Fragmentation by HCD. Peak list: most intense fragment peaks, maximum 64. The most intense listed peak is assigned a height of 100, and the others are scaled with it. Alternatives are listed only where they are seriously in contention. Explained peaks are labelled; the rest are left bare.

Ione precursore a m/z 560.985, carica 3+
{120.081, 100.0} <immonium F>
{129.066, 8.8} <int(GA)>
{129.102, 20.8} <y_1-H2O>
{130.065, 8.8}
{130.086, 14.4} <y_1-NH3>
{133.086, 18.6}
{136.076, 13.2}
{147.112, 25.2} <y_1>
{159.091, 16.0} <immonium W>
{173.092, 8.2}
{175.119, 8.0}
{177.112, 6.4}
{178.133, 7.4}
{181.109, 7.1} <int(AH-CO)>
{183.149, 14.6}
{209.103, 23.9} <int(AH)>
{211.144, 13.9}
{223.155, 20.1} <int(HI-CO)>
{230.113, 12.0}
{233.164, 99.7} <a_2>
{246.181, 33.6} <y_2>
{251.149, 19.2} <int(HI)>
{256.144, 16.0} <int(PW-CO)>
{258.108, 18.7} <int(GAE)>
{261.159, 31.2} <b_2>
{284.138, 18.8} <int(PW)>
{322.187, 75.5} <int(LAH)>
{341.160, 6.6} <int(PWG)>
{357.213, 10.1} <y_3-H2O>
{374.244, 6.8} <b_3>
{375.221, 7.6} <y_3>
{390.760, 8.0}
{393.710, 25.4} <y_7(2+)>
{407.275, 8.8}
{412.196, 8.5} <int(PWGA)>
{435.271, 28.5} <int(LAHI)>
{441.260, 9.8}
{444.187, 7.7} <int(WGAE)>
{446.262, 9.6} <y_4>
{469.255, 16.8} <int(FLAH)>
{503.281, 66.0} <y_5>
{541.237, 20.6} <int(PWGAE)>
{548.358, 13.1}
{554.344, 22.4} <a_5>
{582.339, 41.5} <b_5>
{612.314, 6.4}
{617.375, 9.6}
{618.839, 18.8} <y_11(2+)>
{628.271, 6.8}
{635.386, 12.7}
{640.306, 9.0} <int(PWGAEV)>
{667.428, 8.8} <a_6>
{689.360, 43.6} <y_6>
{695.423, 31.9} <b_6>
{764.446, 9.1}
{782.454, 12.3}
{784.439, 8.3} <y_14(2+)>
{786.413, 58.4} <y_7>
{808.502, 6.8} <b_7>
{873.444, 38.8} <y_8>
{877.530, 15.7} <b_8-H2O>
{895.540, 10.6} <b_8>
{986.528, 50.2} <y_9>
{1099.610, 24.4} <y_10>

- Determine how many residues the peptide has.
  The peptide has 15 residues.

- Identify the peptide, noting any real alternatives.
  LFLAHILSPWGAEVK
Probability: 99%

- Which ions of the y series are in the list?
  y1, y2, y3, y4, y5, y6, y7, y8, y9, y10, y11 and y14.

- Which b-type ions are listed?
  b2, b3, b5, b6, b7 and b8.

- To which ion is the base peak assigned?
  The identity of the m/z 120.081 peak is immonium F: the immonium ion of phenylalanine.

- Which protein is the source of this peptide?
  Poly [ADP-ribose] polymerase 1 (PARP1, P09874), residues 472 to 486.